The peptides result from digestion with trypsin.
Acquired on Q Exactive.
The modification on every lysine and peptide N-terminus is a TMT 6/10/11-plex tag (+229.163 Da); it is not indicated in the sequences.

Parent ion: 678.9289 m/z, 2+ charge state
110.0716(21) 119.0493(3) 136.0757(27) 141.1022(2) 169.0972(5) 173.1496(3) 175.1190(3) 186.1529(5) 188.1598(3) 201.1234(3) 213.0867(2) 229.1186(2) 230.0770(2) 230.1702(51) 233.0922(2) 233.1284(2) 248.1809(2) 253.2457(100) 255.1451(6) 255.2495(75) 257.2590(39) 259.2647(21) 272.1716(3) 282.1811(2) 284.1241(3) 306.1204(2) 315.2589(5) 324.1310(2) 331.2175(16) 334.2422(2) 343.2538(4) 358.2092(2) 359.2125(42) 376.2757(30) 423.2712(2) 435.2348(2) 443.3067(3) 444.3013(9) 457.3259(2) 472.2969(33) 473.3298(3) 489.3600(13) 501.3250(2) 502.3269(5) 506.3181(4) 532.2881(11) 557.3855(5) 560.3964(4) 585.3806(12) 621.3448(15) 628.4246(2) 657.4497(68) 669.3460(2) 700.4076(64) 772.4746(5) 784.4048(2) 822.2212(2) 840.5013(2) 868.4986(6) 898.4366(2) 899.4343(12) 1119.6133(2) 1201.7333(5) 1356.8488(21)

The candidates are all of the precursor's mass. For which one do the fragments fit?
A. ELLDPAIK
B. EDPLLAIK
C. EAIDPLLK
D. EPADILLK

Choice A (ELLDPAIK).

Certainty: good
Identified fragments: 230.1702 (whole tag), 282.1811 (internal PAI), 284.1241 (internal DPA), 331.2175 (a1), 359.2125 (b1), 376.2757 (y1), 444.3013 (a2), 472.2969 (b2), 489.3600 (y2), 557.3855 (a3), 560.3964 (y3), 585.3806 (b3), 657.4497 (y4), 700.4076 (b4), 772.4746 (y5), 840.5013 (a6), 868.4986 (b6), 1356.8488 (prec)